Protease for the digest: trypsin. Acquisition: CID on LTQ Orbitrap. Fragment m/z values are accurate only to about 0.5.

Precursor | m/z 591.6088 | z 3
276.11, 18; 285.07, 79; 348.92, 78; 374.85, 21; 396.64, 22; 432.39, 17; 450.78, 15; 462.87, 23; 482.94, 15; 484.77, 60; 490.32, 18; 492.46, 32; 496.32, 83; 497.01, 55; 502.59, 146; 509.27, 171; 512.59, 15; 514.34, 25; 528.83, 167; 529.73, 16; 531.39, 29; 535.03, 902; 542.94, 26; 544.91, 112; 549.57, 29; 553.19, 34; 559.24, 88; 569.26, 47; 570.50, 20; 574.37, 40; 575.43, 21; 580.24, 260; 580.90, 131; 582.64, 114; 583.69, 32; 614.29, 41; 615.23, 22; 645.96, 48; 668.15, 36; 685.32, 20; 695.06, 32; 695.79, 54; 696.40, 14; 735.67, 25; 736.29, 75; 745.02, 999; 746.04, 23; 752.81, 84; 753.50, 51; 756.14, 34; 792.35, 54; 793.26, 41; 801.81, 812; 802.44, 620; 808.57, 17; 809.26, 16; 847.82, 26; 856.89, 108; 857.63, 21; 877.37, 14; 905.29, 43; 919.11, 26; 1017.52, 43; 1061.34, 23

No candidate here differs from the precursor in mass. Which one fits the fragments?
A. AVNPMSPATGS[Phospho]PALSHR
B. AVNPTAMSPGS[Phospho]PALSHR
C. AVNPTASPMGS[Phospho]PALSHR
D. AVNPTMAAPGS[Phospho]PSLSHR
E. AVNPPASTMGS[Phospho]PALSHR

D: AVNPTMAAPGS[Phospho]PSLSHR. Totals of matched b and y ions: 7 for A, 11 for B, 9 for C, 16 for D and 7 for E.

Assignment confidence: highly likely, 95%
Matched peaks: 285.07 b3; 502.59 y15-98^3; 509.27 y9^2; 531.39 y11-98^2; 535.03 y15^3; 544.91 y10^2; 559.24 prec-98^3; 580.24 y11^2; 582.64 b13-98^2; 614.29 b6; 645.96 y12^2; 685.32 b7; 745.02 y14^2; 752.81 y15-98^2; 801.81 y15^2; 1017.52 y9